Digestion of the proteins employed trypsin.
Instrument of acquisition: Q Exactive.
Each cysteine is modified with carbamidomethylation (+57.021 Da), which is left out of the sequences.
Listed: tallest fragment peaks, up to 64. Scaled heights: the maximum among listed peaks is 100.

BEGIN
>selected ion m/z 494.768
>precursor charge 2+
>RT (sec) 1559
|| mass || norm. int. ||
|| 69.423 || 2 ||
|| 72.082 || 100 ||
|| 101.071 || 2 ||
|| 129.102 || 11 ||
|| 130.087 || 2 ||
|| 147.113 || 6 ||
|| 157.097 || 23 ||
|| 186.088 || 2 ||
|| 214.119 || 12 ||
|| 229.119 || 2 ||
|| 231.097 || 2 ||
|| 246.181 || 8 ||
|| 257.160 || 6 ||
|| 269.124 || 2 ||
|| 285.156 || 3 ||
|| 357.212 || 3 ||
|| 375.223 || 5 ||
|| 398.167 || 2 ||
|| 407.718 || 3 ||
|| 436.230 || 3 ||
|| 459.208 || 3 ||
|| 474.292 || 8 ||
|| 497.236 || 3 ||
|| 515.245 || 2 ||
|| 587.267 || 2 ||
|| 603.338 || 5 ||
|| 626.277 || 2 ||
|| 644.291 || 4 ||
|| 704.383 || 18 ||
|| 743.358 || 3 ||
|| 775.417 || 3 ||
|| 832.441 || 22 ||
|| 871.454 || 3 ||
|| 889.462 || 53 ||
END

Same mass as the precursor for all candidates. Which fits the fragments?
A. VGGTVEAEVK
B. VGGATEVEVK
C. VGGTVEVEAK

Answer B: VGGATEVEVK. Matched fragment ions of the b and y series: 9 for A, 14 for B and 6 for C.

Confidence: 0.99
Matched peaks:
imm V: 72.08
a2+: 129.10
y1-NH3+: 130.09
y1+: 147.11
b2+: 157.10
int(GGA): 186.09
b3+: 214.12
int(EV): 229.12
int(TE): 231.10
y2+: 246.18
a4+: 257.16
b4+: 285.16
y3-H2O+: 357.21
y3+: 375.22
y8-H2O++: 407.72
y9-H2O++: 436.23
int(TEVE): 459.21
y4+: 474.29
b6-H2O+: 497.24
b6+: 515.25
y5+: 603.34
y6+: 704.38
b8+: 743.36
y7+: 775.42
y8+: 832.44
y9-H2O+: 871.45
y9+: 889.46